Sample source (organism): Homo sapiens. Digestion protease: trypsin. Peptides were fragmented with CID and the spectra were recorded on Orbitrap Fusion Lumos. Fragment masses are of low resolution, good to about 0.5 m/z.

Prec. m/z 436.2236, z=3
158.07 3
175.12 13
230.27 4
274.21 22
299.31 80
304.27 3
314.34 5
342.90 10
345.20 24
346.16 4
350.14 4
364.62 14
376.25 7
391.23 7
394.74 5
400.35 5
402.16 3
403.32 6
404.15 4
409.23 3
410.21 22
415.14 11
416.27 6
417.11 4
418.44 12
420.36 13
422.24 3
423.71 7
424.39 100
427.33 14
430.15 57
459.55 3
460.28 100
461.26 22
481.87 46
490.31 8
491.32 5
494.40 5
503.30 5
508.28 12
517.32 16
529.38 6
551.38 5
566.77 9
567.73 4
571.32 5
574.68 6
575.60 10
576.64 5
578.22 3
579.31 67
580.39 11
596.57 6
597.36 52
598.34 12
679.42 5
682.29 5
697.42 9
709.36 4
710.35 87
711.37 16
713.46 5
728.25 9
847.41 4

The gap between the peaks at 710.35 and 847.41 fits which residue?
Difference 137.06, in line with histidine (H) (residue mass 137.06).

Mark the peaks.
y1-NH3+ at 158.07, y1+ at 175.12, y2+ at 274.21, y4++ at 299.31, b1+ at 345.20, y5++ at 364.62, y6++ at 400.35, b5-H2O++ at 415.14, b5++ at 424.39, precursor-H2O+++ at 430.15, y3+ at 460.28, y3+ isotope at 461.26, y7++ at 481.87, b2-H2O+ at 490.31, b2+ at 508.28, b6++ at 517.32, a3+ at 551.38, b7++ at 566.77, b3+ at 579.31, b3+ isotope at 580.39, y4+ at 597.36, y4+ isotope at 598.34, b4+ at 710.35, b4+ isotope at 711.37, y5+ at 728.25, b5+ at 847.41

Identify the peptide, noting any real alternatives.
(tmt)-DYAMHWVR
Confidence in the match: very high
Next best: none